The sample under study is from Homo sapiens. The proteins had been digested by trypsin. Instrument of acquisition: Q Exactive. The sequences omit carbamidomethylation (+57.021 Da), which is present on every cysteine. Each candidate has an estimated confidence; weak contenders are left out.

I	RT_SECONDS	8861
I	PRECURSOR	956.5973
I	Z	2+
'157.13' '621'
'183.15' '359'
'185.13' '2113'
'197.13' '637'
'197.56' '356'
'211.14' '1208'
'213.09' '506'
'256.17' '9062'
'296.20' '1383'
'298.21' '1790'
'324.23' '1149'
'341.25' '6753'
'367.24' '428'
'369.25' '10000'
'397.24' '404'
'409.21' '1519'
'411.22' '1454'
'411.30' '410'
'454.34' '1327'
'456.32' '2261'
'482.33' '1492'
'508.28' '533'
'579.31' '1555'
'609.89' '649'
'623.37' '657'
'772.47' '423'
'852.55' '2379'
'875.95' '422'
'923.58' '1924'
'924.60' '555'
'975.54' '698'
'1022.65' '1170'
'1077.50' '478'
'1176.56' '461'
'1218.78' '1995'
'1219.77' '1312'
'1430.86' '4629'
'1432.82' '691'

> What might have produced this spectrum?
LAAIIPDPVVAPSIVPVLK
Probability: 99%

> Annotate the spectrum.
{"a2": 157.13, "int. IP-CO": 183.15, "b2": 185.13, "int. PV": 197.13, "int. IP": 211.14, "int. PD": 213.09, "b3": 256.17, "int. PVV": 296.20, "int. AII": 298.21, "int. IIP": 324.23, "y3-H2O": 341.25, "b4": 369.25, "int. PSIV": 397.24, "int. PDPV": 409.21, "int. DPVV": 411.22, "a5": 454.34, "y4": 456.32, "b5": 482.33, "int. PDPVV": 508.28, "int. PDPVVA": 579.31, "y12(2+)": 609.89, "y15(2+)": 772.47, "y8": 852.55, "y9": 923.58, "y10": 1022.65, "y12": 1218.78, "y14": 1430.86}

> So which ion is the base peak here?
What appears at m/z 369.25 is b4, namely the first 4 residues (LAAI), charge 1+.

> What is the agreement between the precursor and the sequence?
Error -0.4 ppm vs. calculated m/z 956.5977.